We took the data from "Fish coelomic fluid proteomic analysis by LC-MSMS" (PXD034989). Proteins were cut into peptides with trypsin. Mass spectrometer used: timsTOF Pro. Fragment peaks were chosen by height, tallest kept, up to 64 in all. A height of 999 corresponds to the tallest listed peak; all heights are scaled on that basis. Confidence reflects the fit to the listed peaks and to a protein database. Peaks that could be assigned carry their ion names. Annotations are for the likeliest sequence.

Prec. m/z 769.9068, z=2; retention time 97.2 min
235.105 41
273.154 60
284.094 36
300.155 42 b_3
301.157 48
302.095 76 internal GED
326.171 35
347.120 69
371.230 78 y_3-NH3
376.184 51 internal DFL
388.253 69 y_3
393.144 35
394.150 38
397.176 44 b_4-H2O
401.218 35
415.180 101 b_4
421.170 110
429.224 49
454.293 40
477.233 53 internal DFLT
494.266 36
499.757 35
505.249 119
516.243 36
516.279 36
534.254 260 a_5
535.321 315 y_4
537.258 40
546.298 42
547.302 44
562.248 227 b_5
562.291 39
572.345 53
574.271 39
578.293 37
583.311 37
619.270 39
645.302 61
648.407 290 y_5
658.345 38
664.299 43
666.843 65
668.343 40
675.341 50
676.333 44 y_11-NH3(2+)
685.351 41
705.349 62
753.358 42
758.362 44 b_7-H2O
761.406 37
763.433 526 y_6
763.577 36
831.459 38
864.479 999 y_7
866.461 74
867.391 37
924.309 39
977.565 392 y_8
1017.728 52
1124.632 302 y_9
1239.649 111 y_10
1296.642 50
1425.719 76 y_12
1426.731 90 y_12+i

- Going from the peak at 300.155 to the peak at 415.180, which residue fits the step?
  Gap: 115.025 | Match: aspartate (D) | Residue mass: 115.027

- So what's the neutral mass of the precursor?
  Multiplying (m/z − 1.00728) by 2 gives a neutral mass of 1537.799 Da.

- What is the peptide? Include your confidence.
  1. IGEDFLTDLFQLK (prob. 0.99)

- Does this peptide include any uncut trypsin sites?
  No missed sites.

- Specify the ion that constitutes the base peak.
  m/z 864.479 corresponds to y_7, i.e. the last 7 residues (TDLFQLK), charge 1+.